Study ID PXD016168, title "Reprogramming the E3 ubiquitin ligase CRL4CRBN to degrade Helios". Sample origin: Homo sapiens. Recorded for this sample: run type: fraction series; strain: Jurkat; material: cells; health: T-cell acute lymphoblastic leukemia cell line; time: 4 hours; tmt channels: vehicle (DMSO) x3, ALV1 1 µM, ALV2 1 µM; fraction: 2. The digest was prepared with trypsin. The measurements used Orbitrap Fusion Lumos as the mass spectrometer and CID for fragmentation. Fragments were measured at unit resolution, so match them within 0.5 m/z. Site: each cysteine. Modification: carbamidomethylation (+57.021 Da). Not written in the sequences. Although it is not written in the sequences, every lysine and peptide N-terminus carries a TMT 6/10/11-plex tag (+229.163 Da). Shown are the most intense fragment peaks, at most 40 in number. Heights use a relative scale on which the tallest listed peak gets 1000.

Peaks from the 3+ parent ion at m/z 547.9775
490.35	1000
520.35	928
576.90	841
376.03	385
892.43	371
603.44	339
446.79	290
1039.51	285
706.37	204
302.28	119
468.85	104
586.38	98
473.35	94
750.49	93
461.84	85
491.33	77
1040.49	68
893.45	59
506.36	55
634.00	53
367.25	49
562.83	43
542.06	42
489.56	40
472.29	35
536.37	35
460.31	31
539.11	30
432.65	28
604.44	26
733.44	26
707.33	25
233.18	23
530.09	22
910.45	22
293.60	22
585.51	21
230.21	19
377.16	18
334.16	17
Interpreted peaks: 490.35 = y2; 520.35 = b6^2+; 576.90 = b7^2+; 376.03 = y4^2+; 892.43 = b5; 603.44 = y3; 446.79 = b5^2+; 1039.51 = b6; 706.37 = b4; 302.28 = y3^2+; 468.85 = y5^2+; 473.35 = y2-NH3; 750.49 = y4; 491.33 = y2 isotope; 1040.49 = b6 isotope; 893.45 = b5 isotope; 634.00 = b8^2+; 604.44 = y3 isotope; 733.44 = y4-NH3; 707.33 = b4 isotope
First choice: NQSFWFINK - 0.99
Theoretical neutral mass: 1640.9081 Da
Error: +1.6 ppm
Intensity explained: 88%
Backbone bonds with an ion: 5 of 8
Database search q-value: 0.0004
Species: Homo sapiens
Measured neutral mass: 1640.911 Da
Residues the ladder does not order: N1-F4